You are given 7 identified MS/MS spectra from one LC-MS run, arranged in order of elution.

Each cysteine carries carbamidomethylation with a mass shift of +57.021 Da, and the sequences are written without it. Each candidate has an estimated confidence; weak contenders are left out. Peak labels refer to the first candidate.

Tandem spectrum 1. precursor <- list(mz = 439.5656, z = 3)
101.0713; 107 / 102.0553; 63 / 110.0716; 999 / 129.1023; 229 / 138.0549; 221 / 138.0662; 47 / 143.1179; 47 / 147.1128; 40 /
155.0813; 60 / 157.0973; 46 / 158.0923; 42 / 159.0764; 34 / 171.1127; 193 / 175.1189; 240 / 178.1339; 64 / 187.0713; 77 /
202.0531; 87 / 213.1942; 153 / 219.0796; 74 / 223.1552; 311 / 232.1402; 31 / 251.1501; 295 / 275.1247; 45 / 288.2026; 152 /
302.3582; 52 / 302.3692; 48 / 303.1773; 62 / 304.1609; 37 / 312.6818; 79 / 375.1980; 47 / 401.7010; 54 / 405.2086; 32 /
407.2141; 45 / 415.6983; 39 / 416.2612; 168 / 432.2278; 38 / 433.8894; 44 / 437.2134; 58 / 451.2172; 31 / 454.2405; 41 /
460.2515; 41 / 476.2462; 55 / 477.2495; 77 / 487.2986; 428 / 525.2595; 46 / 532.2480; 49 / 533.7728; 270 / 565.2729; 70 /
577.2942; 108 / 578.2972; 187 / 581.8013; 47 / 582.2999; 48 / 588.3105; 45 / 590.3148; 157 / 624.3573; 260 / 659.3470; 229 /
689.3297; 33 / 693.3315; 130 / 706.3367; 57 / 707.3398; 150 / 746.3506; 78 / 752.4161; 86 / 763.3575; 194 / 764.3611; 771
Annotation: 101.0713 -> imm. Q, 102.0553 -> imm. E, 110.0716 -> imm. H, 143.1179 -> internal LG-CO, 158.0923 -> y1-NH3, 159.0764 -> internal GE-CO, 171.1127 -> internal LG, 175.1189 -> y1, 187.0713 -> internal GE, 223.1552 -> a2, 251.1501 -> b2, 303.1773 -> y2, 312.6818 -> y5++, 415.6983 -> b7++, 416.2612 -> y3, 432.2278 -> y7-NH3++, 433.8894 -> prec-NH3+++, 437.2134 -> b4, 451.2172 -> b8++, 487.2986 -> y4, 525.2595 -> y9-NH3++, 533.7728 -> y9++, 565.2729 -> b5, 581.8013 -> y10-NH3++, 582.2999 -> y10-NH3++ 13C, 590.3148 -> y10++, 624.3573 -> y5, 693.3315 -> b6, 752.4161 -> y6
Peptide: HLGEQQHALQR
Reliability: almost certain

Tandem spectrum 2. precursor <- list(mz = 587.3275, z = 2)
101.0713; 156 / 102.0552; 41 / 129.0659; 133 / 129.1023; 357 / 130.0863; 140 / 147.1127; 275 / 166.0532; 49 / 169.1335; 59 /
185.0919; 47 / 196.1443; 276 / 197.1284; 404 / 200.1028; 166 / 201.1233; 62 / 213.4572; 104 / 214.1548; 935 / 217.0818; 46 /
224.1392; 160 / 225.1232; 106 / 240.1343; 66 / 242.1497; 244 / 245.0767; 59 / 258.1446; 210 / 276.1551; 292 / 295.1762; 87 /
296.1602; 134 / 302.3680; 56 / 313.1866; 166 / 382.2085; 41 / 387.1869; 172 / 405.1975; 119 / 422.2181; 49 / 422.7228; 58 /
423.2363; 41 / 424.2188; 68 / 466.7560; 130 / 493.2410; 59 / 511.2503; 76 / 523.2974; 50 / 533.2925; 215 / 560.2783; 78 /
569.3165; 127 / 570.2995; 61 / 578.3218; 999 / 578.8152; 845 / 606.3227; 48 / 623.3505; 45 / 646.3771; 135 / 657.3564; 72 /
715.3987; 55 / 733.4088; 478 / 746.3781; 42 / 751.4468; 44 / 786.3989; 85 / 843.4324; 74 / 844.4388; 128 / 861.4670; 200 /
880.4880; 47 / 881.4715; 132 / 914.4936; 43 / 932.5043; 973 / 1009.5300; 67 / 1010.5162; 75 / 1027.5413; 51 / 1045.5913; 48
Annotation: 101.0713 -> a1, 102.0552 -> imm. E, 129.1023 -> y1-H2O, 130.0863 -> y1-NH3, 147.1127 -> y1, 200.1028 -> internal AQ, 201.1233 -> internal SL, 214.1548 -> a2, 224.1392 -> b2-H2O, 225.1232 -> b2-NH3, 242.1497 -> b2, 258.1446 -> y2-H2O, 276.1551 -> y2, 295.1762 -> b3-H2O, 296.1602 -> b3-NH3, 313.1866 -> b3, 387.1869 -> y3-H2O, 405.1975 -> y3, 422.7228 -> y7-NH3++, 423.2363 -> b4-H2O, 424.2188 -> b4-NH3, 466.7560 -> y8++, 511.2503 -> b5-NH3, 523.2974 -> y9++, 533.2925 -> y4, 578.3218 -> prec-H2O++, 578.8152 -> prec-NH3++, 623.3505 -> b6-H2O, 646.3771 -> y5, 715.3987 -> y6-H2O, 733.4088 -> y6, 751.4468 -> b7-H2O, 844.4388 -> y7-NH3, 861.4670 -> y7, 880.4880 -> b8-H2O, 881.4715 -> b8-NH3, 914.4936 -> y8-H2O, 932.5043 -> y8, 1009.5300 -> b9-H2O, 1010.5162 -> b9-NH3, 1027.5413 -> b9, 1045.5913 -> y9
Peptide: QIAQSLKEEK
Reliability: almost certain

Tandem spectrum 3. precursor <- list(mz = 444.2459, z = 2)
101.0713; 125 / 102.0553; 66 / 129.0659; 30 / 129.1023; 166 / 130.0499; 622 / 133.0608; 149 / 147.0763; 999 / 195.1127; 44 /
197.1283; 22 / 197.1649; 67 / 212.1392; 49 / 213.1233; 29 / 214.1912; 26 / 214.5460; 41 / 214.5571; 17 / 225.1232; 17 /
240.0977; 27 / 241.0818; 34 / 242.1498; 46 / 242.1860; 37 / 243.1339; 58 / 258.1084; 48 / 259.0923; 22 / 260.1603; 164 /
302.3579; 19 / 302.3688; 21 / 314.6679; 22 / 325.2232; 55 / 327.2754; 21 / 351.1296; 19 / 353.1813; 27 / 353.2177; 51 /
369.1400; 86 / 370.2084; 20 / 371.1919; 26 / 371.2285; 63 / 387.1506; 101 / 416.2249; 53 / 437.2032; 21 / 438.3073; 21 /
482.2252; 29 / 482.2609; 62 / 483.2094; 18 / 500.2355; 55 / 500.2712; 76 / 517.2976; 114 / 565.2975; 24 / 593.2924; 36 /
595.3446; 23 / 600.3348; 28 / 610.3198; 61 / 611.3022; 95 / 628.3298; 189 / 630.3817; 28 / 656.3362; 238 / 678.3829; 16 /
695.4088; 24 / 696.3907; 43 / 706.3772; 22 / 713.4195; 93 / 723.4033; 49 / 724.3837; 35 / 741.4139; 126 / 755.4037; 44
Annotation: 101.0713 -> imm. Q, 102.0553 -> imm. E, 129.0659 -> y1-H2O, 130.0499 -> y1-NH3, 147.0763 -> y1, 214.1912 -> a2, 240.0977 -> internal EQ-H2O, 241.0818 -> internal EE-H2O, 242.1498 -> y2-H2O, 242.1860 -> b2, 243.1339 -> y2-NH3, 258.1084 -> internal EQ, 259.0923 -> internal EE, 260.1603 -> y2, 314.6679 -> b5++, 353.2177 -> b3-H2O, 369.1400 -> internal EEQ-H2O, 370.2084 -> y3-H2O, 371.1919 -> y3-NH3, 371.2285 -> b3, 387.1506 -> internal EEQ, 482.2609 -> b4-H2O, 500.2355 -> y4-NH3, 500.2712 -> b4, 600.3348 -> a5, 610.3198 -> b5-H2O, 611.3022 -> b5-NH3, 628.3298 -> b5, 713.4195 -> a6, 723.4033 -> b6-H2O, 724.3837 -> b6-NH3, 741.4139 -> b6
Peptide: KIEEQLQ
Reliability: almost certain

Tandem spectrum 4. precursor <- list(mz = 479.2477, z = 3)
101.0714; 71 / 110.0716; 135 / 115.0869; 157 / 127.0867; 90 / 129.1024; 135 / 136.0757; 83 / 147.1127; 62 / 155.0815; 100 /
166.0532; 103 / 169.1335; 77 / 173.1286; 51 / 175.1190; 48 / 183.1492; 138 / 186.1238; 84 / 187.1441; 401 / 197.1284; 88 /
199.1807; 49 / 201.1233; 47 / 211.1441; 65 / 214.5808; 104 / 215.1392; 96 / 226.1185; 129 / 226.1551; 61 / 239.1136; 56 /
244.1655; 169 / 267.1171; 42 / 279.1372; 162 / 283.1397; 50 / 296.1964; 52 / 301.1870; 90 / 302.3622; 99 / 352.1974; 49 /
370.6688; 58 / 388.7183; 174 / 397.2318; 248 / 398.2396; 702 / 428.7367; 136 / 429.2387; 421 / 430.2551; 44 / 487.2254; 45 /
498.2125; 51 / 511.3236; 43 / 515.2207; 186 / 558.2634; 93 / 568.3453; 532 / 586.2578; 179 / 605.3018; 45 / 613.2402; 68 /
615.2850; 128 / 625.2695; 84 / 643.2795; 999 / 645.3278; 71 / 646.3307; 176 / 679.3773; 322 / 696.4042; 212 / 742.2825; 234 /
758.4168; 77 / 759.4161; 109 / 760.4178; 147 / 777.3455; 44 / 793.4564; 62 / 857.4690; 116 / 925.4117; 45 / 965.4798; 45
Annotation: 101.0714 -> imm. Q, 127.0867 -> internal GP-CO, 129.1024 -> y1-H2O, 147.1127 -> y1, 155.0815 -> internal GP, 183.1492 -> internal LP-CO, 211.1441 -> internal LP, 226.1185 -> internal PQ, 226.1551 -> y2-H2O, 244.1655 -> y2, 283.1397 -> internal GPQ, 301.1870 -> y3, 370.6688 -> b8++, 388.7183 -> y8-NH3++, 397.2318 -> y8++, 398.2396 -> y4, 487.2254 -> a5, 511.3236 -> y5, 515.2207 -> b5, 558.2634 -> a6, 568.3453 -> y6, 586.2578 -> b6, 615.2850 -> a7, 625.2695 -> b7-H2O, 643.2795 -> b7, 679.3773 -> y7-NH3, 696.4042 -> y7, 793.4564 -> y8, 925.4117 -> b10
Peptide: GDRGEAGPQGLPGPK
Reliability: almost certain

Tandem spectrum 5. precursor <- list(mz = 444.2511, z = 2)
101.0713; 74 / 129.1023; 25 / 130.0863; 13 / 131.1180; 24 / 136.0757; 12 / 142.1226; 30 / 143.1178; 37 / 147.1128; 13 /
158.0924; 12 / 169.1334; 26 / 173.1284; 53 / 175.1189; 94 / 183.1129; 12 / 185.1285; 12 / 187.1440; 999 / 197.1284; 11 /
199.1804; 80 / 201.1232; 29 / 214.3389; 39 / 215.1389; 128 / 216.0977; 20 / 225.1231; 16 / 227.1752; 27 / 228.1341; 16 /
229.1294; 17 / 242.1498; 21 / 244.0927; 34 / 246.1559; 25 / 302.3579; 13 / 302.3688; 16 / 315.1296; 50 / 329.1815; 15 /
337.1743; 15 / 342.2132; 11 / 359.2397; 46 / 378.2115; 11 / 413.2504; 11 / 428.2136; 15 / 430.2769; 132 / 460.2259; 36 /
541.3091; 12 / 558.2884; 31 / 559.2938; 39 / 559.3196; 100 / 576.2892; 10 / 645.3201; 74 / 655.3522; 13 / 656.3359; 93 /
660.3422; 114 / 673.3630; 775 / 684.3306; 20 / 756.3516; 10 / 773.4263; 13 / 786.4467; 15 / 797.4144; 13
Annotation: 158.0924 -> y1-NH3, 175.1189 -> y1, 185.1285 -> internal AL, 187.1440 -> a2, 197.1284 -> b2-H2O, 215.1389 -> b2, 216.0977 -> internal NE-CO, 228.1341 -> internal IN, 229.1294 -> y2-NH3, 244.0927 -> internal NE, 246.1559 -> y2, 315.1296 -> internal NEA, 329.1815 -> b3, 342.2132 -> y3-NH3, 359.2397 -> y3, 413.2504 -> y4-NH3, 428.2136 -> internal INEA, 430.2769 -> y4, 541.3091 -> y5-H2O, 559.3196 -> y5, 655.3522 -> y6-H2O, 656.3359 -> y6-NH3, 673.3630 -> y6, 786.4467 -> y7
Peptide: TINEALAR
Reliability: almost certain

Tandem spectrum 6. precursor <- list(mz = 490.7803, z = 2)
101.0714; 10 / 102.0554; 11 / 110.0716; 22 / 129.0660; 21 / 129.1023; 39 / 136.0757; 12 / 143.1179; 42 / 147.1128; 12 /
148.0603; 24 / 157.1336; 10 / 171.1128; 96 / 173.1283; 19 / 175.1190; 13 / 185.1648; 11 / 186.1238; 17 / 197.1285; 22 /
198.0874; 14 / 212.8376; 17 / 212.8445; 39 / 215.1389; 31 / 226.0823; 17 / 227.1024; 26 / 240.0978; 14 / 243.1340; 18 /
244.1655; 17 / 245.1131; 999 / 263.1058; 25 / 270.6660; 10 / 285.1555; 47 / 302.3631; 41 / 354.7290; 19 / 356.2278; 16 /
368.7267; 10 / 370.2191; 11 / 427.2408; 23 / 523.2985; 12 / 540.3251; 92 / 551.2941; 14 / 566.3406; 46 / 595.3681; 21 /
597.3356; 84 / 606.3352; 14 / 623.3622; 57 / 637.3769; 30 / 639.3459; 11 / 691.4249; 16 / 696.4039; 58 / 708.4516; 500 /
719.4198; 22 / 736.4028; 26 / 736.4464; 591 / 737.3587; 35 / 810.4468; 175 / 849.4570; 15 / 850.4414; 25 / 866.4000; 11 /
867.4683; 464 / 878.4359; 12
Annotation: 102.0554 -> imm. E, 143.1179 -> a2, 148.0603 -> y1, 171.1128 -> b2, 197.1285 -> internal PV, 227.1024 -> y2-H2O, 245.1131 -> y2, 270.6660 -> b5++, 285.1555 -> b3, 368.7267 -> b7++, 370.2191 -> internal NVR, 427.2408 -> internal GNVR, 523.2985 -> b5-NH3, 540.3251 -> b5, 597.3356 -> y5, 637.3769 -> b6, 696.4039 -> y6, 708.4516 -> a7, 719.4198 -> b7-NH3, 736.4464 -> b7, 810.4468 -> y7, 849.4570 -> y8-H2O, 850.4414 -> y8-NH3, 867.4683 -> y8
Peptide: IGNVRPVPE
Reliability: almost certain

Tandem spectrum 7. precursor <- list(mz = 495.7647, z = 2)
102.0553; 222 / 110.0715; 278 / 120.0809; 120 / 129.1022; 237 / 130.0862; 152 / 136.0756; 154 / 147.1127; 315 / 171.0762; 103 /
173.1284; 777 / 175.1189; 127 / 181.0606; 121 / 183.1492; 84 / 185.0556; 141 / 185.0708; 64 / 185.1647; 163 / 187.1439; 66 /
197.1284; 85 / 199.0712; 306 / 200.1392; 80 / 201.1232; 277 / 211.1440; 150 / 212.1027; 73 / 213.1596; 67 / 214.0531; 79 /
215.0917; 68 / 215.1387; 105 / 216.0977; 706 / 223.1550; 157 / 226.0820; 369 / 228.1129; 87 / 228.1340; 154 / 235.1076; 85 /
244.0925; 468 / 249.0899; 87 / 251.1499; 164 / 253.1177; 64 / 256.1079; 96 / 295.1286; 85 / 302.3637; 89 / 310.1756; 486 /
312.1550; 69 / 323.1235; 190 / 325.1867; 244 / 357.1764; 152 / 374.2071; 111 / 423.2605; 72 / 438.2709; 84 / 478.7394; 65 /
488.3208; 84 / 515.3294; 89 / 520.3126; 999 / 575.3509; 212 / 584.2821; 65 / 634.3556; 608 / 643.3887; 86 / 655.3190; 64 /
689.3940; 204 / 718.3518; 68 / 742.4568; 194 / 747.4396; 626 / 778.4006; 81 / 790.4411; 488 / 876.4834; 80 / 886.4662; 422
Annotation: 102.0553 -> imm. E, 129.1022 -> y1-H2O, 130.0862 -> y1-NH3, 136.0756 -> imm. Y, 147.1127 -> y1, 183.1492 -> internal PL-CO, 200.1392 -> internal LN-CO, 211.1440 -> internal PL, 212.1027 -> internal NP, 216.0977 -> a2, 226.0820 -> b2-H2O, 228.1340 -> internal LN, 244.0925 -> b2, 310.1756 -> y2, 325.1867 -> internal LNP, 357.1764 -> b3, 374.2071 -> internal PLY, 423.2605 -> y3, 438.2709 -> internal LNPL, 520.3126 -> y4, 634.3556 -> y5, 747.4396 -> y6, 876.4834 -> y7
Peptide: NELNPLYK
Reliability: almost certain

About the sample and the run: Sampled organism(s): Legionella pneumophila. The study asks how transmembrane-domain effectors of Legionella pneumophila are secreted by the type IVb (Dot/Icm) secretion system. Bacterial crude membranes were separated on a sucrose density gradient into 12 fractions, and fractions were analysed by in-gel digestion and LC-MS/MS to profile effector localisation. Some inner membrane samples were urea-extracted before analysis. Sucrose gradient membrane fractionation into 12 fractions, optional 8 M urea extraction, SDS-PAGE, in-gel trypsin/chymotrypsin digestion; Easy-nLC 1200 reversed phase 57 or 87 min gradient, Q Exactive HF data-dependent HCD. Cleaved with trypsin. Peptides were fragmented with HCD.